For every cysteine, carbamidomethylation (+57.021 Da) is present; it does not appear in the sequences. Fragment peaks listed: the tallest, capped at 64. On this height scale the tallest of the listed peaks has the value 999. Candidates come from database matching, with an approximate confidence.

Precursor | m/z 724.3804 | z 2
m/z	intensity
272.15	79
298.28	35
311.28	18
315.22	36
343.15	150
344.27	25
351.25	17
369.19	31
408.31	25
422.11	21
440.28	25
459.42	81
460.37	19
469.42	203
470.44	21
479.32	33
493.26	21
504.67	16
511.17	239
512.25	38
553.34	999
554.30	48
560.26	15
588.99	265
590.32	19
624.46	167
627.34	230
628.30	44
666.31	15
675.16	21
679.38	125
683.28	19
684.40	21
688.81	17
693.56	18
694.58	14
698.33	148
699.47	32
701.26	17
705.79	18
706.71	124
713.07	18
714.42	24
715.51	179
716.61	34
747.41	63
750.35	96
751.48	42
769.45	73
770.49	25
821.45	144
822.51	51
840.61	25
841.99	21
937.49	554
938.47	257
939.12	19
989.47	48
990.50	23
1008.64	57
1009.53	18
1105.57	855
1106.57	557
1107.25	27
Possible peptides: {"EAAPAPAAAAPAPSGAK": "65%", "EAAPAAPAAAPAPSGAK": "30%"}
Ions assigned, taking the likeliest candidate: {"272.15": "b3", "369.19": "b4", "440.28": "b5", "459.42": "y5", "460.37": "y5 isotope", "588.99": "y14++", "590.32": "b7-H2O", "624.46": "y15++", "627.34": "y7", "628.30": "y7 isotope", "679.38": "b8", "698.33": "y8", "699.47": "y8 isotope", "715.51": "p-H2O++", "750.35": "b9", "769.45": "y9", "770.49": "y9 isotope", "821.45": "b10", "840.61": "y10", "989.47": "b12", "1008.64": "y12", "1009.53": "y12 isotope"}

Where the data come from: The digestion used trypsin. Run on LTQ Orbitrap Velos, fragmented with CID. Expect fragment mass errors of up to 0.5 m/z.